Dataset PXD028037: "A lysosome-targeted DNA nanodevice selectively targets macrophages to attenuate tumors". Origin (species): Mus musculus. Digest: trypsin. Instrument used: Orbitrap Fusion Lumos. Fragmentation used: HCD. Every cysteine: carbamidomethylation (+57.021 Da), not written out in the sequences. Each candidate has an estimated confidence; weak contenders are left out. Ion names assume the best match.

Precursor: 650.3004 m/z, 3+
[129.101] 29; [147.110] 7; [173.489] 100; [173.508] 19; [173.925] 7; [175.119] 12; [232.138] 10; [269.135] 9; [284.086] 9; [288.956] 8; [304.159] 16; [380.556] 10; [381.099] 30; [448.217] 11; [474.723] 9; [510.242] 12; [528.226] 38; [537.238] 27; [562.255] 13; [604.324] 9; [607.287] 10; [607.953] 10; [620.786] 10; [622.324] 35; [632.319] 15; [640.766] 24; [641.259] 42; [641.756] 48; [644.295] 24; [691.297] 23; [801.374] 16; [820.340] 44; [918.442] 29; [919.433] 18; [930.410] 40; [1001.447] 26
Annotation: 175.119 [y(1)], 232.138 [y(2)], 448.217 [y(4)], 562.255 [y(5)], 691.297 [y(6)], 820.340 [y(7)], 474.723 [y(8)^2], 510.242 [y(9)^2], 607.287 [y(16)^3], 801.374 [b(7)], 930.410 [b(8)], 1001.447 [b(9)], 620.786 [b(11)-18^2], 644.295 [precursor-18^3]
Leading candidate: EGSREELEAKEENSEGR (secure, 99%)
PTMs: none
Molecular formula: C76H125N25O35
Monoisotopic mass: 1947.8770 Da
Precursor mass error: +1.2 ppm
Organism: Mus musculus
Neutral mass: 1947.879 Da
Order taken from the database: G2-L7, S14-E15